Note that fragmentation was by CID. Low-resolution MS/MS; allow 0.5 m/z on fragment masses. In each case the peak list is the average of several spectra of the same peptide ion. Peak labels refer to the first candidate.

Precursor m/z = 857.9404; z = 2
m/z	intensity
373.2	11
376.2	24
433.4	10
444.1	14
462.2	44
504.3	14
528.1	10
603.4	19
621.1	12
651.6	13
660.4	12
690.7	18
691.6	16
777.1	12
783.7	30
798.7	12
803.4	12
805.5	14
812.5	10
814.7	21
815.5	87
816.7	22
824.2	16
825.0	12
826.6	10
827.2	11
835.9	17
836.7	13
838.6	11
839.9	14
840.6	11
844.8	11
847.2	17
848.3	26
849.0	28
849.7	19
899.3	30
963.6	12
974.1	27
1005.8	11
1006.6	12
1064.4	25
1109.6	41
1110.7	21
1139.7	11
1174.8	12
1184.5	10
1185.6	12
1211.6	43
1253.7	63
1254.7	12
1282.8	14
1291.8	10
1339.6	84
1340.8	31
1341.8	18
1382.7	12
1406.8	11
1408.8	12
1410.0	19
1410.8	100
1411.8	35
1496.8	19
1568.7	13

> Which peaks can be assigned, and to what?
mz,ion
376.2,b1
433.4,b2
444.1,y4-H2O
462.2,y4
504.3,b3
651.6,b4
803.4,y7
849.0,precursor-H2O²⁺
963.6,y8
1064.4,y9
1211.6,y10
1253.7,b9
1254.7,b9+i
1282.8,y11
1339.6,y12
1340.8,y12+i
1382.7,b10

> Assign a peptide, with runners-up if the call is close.
  (+304.21)-AGAFTC(+57.02)LLDETGR	confident

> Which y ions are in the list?
y4, y7, y8, y9, y10, y11 and y12.

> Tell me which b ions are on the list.
b1, b2, b3, b4, b9 and b10.